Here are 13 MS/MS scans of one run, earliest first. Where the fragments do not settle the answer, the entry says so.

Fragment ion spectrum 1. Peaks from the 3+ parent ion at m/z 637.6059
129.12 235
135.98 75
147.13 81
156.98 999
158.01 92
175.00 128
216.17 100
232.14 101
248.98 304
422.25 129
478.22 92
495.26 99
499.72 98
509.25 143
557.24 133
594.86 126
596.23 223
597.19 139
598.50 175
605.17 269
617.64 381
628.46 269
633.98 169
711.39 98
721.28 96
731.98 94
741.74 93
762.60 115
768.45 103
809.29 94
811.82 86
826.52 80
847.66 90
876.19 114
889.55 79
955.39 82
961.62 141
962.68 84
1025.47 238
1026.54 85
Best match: SQSLHSVGGTEDDSSCGSR isolated at M+2 (confidence 99%)
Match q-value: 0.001
Order not fixed by the main ion series: S1-Q2, S3-G8, G9-T10, E11-D13, C16-R19
Peaks accounted for: 422.25 = y4 | 509.25 = y5 | 596.23 = y6 | 955.39 = y9 | 557.24 = y11(2+) | 847.66 = y17(2+) | 216.17 = b2 | 809.29 = y8-NH3 | 768.45 = a8 | 478.22 = y9(2+) or b10(2+) | 711.39 = y7 or a7

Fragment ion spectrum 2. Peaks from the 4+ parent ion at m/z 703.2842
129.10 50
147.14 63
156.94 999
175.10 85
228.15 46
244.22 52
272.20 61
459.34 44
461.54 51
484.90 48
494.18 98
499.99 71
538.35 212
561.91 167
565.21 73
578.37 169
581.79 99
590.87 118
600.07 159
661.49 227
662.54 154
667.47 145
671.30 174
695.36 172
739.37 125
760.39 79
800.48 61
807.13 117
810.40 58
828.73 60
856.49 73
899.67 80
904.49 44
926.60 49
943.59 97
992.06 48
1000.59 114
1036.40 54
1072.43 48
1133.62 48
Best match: RRYESYGMHSDDDANSDASSACSER isolated at M+1 (confidence 95%)
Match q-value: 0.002
Order not fixed by the main ion series: R1-D12, S16-D17, C22-E24
Peaks accounted for: 175.10 = y1 | 494.18 = y4 | 565.21 = y5 | 739.37 = y7 | 810.40 = y8 | 499.99 = b12(3+) | 538.35 = b13(3+) | 561.91 = b14(3+) | 899.67 = b15(2+) | 600.07 = b15(3+) | 1000.59 = b17(2+) | 667.47 = b17(3+) | 459.34 = b3-NH3 | 129.10 = a1 | 156.94 = b2(2+) or y1-H2O | 590.87 = b9(2+) or y12-NH3(2+) | 807.13 = b13(2+) or b22(3+)

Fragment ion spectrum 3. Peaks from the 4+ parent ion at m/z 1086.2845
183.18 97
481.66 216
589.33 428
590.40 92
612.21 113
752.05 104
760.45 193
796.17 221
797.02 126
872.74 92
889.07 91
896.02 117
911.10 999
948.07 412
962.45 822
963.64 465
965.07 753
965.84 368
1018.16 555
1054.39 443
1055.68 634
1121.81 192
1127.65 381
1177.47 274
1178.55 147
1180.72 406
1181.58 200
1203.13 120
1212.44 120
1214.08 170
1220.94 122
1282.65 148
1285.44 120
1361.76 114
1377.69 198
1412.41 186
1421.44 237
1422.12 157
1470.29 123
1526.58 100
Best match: AQQSTERDGAPHLQAPPRPSEDAEGQSPLLSQPYIPSTER isolated at M+1 (confidence 85%)
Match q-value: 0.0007
Order not fixed by the main ion series: A1-Q14, P16-E21, D22-A23, G25-Q26, P28-L29, S31-Q32, P33-Y34, P36-R40
Peaks accounted for: 589.33 = y5 | 962.45 = y8 | 481.66 = y8(2+) | 1177.47 = y10 | 760.45 = b14(2+) | 796.17 = b15(2+) | 1127.65 = b21(2+) | 1220.94 = b23(2+) | 1285.44 = b24(2+) | 1377.69 = b26(2+) | 1421.44 = b27(2+) | 948.07 = b27(3+) | 1526.58 = b29(2+) | 1018.16 = b29(3+) | 1055.68 = b30(3+) | 1214.08 = b34(3+) | 183.18 = b2-NH3 | 590.40 = y5 13C | 963.64 = y8 13C | 1178.55 = y10 13C

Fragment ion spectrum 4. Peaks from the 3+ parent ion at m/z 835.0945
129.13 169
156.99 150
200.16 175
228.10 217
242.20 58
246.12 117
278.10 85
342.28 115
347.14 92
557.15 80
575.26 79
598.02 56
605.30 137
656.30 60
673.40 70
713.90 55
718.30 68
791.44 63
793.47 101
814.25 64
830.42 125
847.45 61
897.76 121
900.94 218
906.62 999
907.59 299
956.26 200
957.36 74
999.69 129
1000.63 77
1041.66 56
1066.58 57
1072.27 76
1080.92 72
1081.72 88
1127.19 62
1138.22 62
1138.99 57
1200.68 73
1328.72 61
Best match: NLNYSVPEEQGAGTVIGNIGKDAR isolated at M+1 (confidence 90%)
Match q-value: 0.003
Order not fixed by the main ion series: N1-L2, P7-E8, E9-Q10, G11-A12, G13-I16, G17-D22, A23-R24
Peaks accounted for: 246.12 = y2 | 830.42 = y8 | 1200.68 = y12 | 1328.72 = y14 | 793.47 = y16(2+) | 906.62 = y18(2+) | 956.26 = y19(2+) | 999.69 = y20(2+) | 1080.92 = y21(2+) | 1138.22 = y22(2+) | 228.10 = b2 | 342.28 = b3 | 156.99 = y1-H2O | 575.26 = b5-NH3 | 673.40 = b6-H2O | 200.16 = a2 | 897.76 = y18-H2O(2+) or y18-NH3(2+)

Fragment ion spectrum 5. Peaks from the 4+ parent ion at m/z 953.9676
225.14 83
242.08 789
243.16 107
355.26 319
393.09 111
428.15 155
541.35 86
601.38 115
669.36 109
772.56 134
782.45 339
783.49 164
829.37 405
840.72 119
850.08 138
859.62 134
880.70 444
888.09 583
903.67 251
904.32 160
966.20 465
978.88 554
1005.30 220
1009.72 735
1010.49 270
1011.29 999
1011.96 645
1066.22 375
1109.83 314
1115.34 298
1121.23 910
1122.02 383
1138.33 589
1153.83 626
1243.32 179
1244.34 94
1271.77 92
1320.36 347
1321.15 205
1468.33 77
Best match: IQIPDSQPQS(+79.97)PGPLGSLSGVGSSGGLSNRNEDNALKR (confidence 90%)
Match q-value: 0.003
Order not fixed by the main ion series: I1-Q2, P4-Q7, P8-S10, P13-L14, G19-V20, G24-D32, N33-R37
Peaks accounted for: 601.38 = y5 | 772.56 = y14(2+) | 859.62 = y16(2+) | 888.09 = y17(2+) | 966.20 = y19(2+) | 1009.72 = y20(2+) | 1066.22 = y21(2+) | 1109.83 = y22(2+) | 1138.33 = y23(2+) | 1243.32 = y25(2+) | 829.37 = y25(3+) | 1271.77 = y26(2+) | 1320.36 = y27(2+) | 880.70 = y27(3+) | 1153.83 = y34(3+) | 242.08 = b2 | 355.26 = b3 | 782.45 = b7 | 903.67 = y28-H3PO4(3+) | 1005.30 = y30-H2O(3+) | 225.14 = b2-NH3 | 1011.29 = y30(3+) or b20-H2O(2+) | 1121.23 = y33(3+) or y34-H3PO4(3+) | 783.49 = b7 13C

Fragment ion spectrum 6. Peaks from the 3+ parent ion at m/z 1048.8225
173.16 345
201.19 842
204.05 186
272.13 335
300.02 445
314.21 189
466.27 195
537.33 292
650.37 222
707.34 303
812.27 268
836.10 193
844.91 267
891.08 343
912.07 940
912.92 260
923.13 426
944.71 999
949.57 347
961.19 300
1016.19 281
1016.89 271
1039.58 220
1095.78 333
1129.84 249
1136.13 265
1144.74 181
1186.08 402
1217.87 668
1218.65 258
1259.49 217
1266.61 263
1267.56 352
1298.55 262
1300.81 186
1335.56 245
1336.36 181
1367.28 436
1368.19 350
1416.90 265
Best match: SLLPSDPM(+15.99)PSKNISLSS(+79.97)EEEAEGLAGHPR (confidence 30%) / SLLPSDPM(+15.99)PSKNISLS(+79.97)SEEEAEGLAGHPR (confidence 25%) / SLLPSDPM(+15.99)PSKNIS(+79.97)LSSEEEAEGLAGHPR (confidence 20%) / SLLPSDPM(+15.99)PS(+79.97)KNISLSSEEEAEGLAGHPR (confidence 15%)
Positional isomers that this scan does not fully resolve.
Peaks accounted for for the leading candidate: 272.13 = y2 | 466.27 = y4 | 537.33 = y5 | 650.37 = y6 | 707.34 = y7 | 1144.74 = y21(2+) | 844.91 = y23(3+) | 944.71 = y26(3+) | 201.19 = b2 | 314.21 = b3 | 173.16 = a2 | 812.27 = y23-H3PO4(3+) or y22(3+) | 912.07 = y25(3+) or y26-H3PO4(3+) | 1095.78 = y21-H3PO4(2+) or y20(2+) | 1217.87 = y22(2+) or y23-H3PO4(2+) | 1266.61 = y23(2+) or b12-NH3 | 1367.28 = y26-H3PO4(2+) or y25(2+) | 1016.19 = parent-H3PO4(3+)

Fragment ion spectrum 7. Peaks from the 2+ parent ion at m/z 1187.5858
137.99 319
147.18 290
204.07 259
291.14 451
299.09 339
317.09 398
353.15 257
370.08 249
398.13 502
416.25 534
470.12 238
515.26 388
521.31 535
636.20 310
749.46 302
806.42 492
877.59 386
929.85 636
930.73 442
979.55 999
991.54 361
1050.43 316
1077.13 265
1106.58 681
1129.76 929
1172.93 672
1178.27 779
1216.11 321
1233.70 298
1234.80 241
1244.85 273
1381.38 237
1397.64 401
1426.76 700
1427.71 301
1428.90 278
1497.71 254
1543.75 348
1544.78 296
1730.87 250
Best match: DGGSVVGASVFYKDIAGLDTEGSK isolated at M+2 (confidence 99%)
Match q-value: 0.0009
Order not fixed by the main ion series: D1-S4, G7-V10, F11-Y12, K13-I15, T20-E21, G22-S23
Peaks accounted for: 147.18 = y1 | 291.14 = y3 | 521.31 = y5 | 636.20 = y6 | 749.46 = y7 | 806.42 = y8 | 877.59 = y9 | 1233.70 = y12 | 1543.75 = y14 | 929.85 = y18(2+) | 317.09 = b4 | 416.25 = b5 | 515.26 = b6 | 299.09 = b4-H2O | 398.13 = b5-H2O | 1234.80 = y12 13C | 1544.78 = y14 13C

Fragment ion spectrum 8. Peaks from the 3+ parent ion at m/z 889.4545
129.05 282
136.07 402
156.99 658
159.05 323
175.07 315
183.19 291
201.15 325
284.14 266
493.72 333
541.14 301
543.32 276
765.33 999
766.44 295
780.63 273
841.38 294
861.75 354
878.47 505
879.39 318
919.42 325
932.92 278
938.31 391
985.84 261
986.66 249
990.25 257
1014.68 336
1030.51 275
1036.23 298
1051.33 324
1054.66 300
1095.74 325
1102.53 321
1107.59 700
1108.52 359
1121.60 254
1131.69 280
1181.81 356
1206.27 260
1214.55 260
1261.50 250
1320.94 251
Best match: QQKEEETILVFNVTQLGTEATMR isolated at M+1 (confidence 90%)
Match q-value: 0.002
Order not fixed by the main ion series: K3-I8, L9-V13, T14-Q15, G17-T18, E19-M22
Peaks accounted for: 175.07 = y1 | 765.33 = y7 | 878.47 = y8 | 1107.59 = y10 | 129.05 = b2(2+) | 493.72 = b8(2+) | 1030.51 = b18(2+) | 156.99 = y1-H2O | 766.44 = y7 13C | 879.39 = y8 13C | 1108.52 = y10 13C

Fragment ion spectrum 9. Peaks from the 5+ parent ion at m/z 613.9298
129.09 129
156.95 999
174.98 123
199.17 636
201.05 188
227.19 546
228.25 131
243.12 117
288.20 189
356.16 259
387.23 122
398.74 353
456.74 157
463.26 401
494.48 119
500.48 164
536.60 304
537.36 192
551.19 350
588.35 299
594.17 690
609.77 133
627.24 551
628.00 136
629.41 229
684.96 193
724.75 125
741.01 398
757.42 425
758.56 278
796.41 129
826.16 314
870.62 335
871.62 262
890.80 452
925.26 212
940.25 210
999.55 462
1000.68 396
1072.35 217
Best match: HREEEDEFIVEGLLNISWGLRRPIR isolated at M+2 (confidence 98%)
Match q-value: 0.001
Order not fixed by the main ion series: H1-D6, G12-L13, L14-P23
Peaks accounted for: 174.98 = y1 | 288.20 = y2 | 741.01 = y12(2+) | 494.48 = y12(3+) | 826.16 = y14(2+) | 551.19 = y14(3+) | 890.80 = y15(2+) | 594.17 = y15(3+) | 940.25 = y16(2+) | 796.41 = b6 | 398.74 = b6(2+) | 925.26 = b7 | 463.26 = b7(2+) | 1072.35 = b8 | 536.60 = b8(2+) | 627.24 = y16(3+) or y10(2+)

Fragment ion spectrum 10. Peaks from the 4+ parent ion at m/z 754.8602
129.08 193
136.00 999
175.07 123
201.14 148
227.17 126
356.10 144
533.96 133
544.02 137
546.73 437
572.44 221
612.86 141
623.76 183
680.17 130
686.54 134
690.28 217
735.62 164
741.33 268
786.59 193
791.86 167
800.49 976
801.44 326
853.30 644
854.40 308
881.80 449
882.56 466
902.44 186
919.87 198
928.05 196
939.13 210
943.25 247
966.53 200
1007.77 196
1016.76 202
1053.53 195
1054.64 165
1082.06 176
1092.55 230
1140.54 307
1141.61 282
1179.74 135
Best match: MNRGINDSKDLPEEYLSSIYDEIEGK isolated at M+1 (confidence 99%)
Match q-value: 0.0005
Order not fixed by the main ion series: M1-I5, D7-D10, L11-E14, D21-K26
Peaks accounted for: 690.28 = y6 | 853.30 = y7 | 966.53 = y8 | 1053.53 = y9 | 1140.54 = y10 | 943.25 = y16(2+) | 572.44 = b5 | 686.54 = b6 | 800.49 = b14(2+) | 533.96 = b14(3+) | 881.80 = b15(2+) | 1082.06 = b19(2+) | 129.08 = y1-H2O | 791.86 = b14-NH3(2+) or b14-H2O(2+) | 1016.76 = b18-H2O(2+) or b9 | 136.00 = Y immonium | 854.40 = y7 13C | 1054.64 = y9 13C

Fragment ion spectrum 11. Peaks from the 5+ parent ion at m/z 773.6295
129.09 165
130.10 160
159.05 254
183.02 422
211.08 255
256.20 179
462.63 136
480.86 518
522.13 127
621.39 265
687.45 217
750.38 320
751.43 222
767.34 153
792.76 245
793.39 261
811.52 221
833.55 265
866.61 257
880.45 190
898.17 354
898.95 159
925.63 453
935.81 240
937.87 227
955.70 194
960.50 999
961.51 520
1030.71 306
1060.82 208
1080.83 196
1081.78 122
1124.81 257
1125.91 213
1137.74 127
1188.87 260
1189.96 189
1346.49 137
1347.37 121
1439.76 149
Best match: AALYIIGDKAQLKGVRPDPLQQWELVPIEVFEAR isolated at M+1 (confidence 90%)
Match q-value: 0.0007
Order not fixed by the main ion series: A1-L3, Y4-P17, P19-L20, W23-E24, P27-I28, F31-R34
Peaks accounted for: 522.13 = y4 | 621.39 = y5 | 750.38 = y6 | 960.50 = y8 | 480.86 = y8(2+) | 256.20 = b3 | 898.17 = b17(2+) | 955.70 = b18(2+) | 1060.82 = b20(2+) | 1124.81 = b21(2+) | 1188.87 = b22(2+) | 1346.49 = b24(2+) | 935.81 = b25(3+) | 159.05 = W immonium | 961.51 = y8 13C

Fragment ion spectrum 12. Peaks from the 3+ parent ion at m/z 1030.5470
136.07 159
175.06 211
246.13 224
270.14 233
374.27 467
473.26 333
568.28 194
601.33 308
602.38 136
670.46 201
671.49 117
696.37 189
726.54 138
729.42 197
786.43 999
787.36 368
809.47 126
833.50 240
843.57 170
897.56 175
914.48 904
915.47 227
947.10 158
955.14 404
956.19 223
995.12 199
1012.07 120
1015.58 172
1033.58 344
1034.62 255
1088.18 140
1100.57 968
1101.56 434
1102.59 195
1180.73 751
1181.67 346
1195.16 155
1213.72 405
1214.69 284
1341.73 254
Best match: KTVDLLYSIFPGDVAQQLWQGQQVQAR isolated at M+1 (confidence 99%)
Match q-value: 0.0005
Order not fixed by the main ion series: K1-L6, S8-I9, P11-Q16
Peaks accounted for: 175.06 = y1 | 246.13 = y2 | 374.27 = y3 | 473.26 = y4 | 601.33 = y5 | 729.42 = y6 | 786.43 = y7 | 914.48 = y8 | 1100.57 = y9 | 1213.72 = y10 | 1341.73 = y11 | 955.14 = y17(2+) | 670.46 = b6 | 833.50 = b7 | 1033.58 = b9 | 995.12 = b18(2+) | 1088.18 = b19(2+) | 1015.58 = b9-H2O | 897.56 = y16-H2O(2+) or y8-NH3 | 1180.73 = b21(2+) or b10 | 136.07 = Y immonium | 602.38 = y5 13C | 787.36 = y7 13C | 915.47 = y8 13C | 1034.62 = b9 13C | 1101.56 = y9 13C | 1214.69 = y10 13C

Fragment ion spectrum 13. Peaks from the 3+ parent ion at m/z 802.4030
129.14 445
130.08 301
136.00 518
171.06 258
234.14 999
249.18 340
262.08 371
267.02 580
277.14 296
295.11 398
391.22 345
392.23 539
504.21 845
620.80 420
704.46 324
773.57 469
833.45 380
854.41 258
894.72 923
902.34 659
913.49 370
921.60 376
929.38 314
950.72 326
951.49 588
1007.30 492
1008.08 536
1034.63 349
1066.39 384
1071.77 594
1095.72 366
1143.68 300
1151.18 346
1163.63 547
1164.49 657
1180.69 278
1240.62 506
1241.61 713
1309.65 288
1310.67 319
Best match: NFELFRNIEPTEYIDDLFK isolated at M+2 (confidence 90%)
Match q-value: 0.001
Order not fixed by the main ion series: N1-F2, F5-N7, T11-E12, Y13-K19
Peaks accounted for: 913.49 = y7 | 1143.68 = y9 | 1240.62 = y10 | 620.80 = y10(2+) | 950.72 = y15(2+) | 1007.30 = y16(2+) | 1071.77 = y17(2+) | 262.08 = b2 | 391.22 = b3 | 504.21 = b4 | 921.60 = b7 | 1034.63 = b8 | 1163.63 = b9 | 129.14 = y1-H2O | 277.14 = y2-NH3 | 234.14 = a2 | 136.00 = Y immonium

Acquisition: The sample material stems from Mus musculus. Sample conditions: strain: Swiss; material: brain synaptic membrane fraction; time: postnatal day 15. The digest was prepared with trypsin. Peptides were fragmented with HCD and the spectra were recorded on Orbitrap Fusion. Fragment m/z values are accurate only to about 0.5.